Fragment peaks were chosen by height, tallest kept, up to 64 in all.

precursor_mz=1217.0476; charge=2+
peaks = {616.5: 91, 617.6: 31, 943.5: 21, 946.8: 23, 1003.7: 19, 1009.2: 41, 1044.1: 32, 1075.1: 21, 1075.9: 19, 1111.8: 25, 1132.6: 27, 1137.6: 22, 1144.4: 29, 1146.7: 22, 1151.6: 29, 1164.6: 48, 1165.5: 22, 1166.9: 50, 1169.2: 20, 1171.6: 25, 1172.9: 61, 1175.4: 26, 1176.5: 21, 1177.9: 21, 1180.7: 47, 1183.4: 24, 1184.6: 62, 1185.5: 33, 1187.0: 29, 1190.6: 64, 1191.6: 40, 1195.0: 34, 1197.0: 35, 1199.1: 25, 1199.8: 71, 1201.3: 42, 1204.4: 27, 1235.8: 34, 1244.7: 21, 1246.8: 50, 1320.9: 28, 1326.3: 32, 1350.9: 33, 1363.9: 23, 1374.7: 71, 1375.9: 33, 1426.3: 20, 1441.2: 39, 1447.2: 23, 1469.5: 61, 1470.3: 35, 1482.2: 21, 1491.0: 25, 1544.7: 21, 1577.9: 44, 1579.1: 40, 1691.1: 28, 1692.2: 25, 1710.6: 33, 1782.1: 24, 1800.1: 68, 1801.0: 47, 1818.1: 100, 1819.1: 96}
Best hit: YAYSEEISDEGDEESIPLTASK
Confidence: probable, 90%
Theoretical neutral mass: 2432.0755 Da | Error: +2.1 ppm | Share of listed intensity explained: 26% | Backbone bonds with an ion: 7 of 21 | From protein: GOST seven transmembrane domain-containing protein (SELMODRAFT_182621, D8STW4) | Location: 455-476 | Taxon: Selaginella moellendorffii | Residues the ladder does not order: Y1-E6, D12-I16, P17-K22
Explained peaks: {"y6": 616.5, "y12": 1246.8, "y13": 1375.9, "y14": 1491.0, "y15": 1577.9, "y16": 1691.1, "b8": 943.5, "b11": 1244.7, "b16": 1818.1, "y6 isotope": 617.6, "y15 isotope": 1579.1, "y16 isotope": 1692.2, "b16 isotope": 1819.1}

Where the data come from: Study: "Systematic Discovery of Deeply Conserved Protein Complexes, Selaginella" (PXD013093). Taxon: Selaginella moellendorffii. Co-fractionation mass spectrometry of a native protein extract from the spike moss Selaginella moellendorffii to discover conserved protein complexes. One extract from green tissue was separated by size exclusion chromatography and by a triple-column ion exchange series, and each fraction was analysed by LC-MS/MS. Experimental condition: run type: fraction series; material: green tissue; extract: native protein extract, size exclusion chromatography; fraction: SEC fraction 05. The digesting enzyme was trypsin. Acquisition was done on Orbitrap Fusion Lumos. Expect fragment mass errors of up to 0.5 m/z.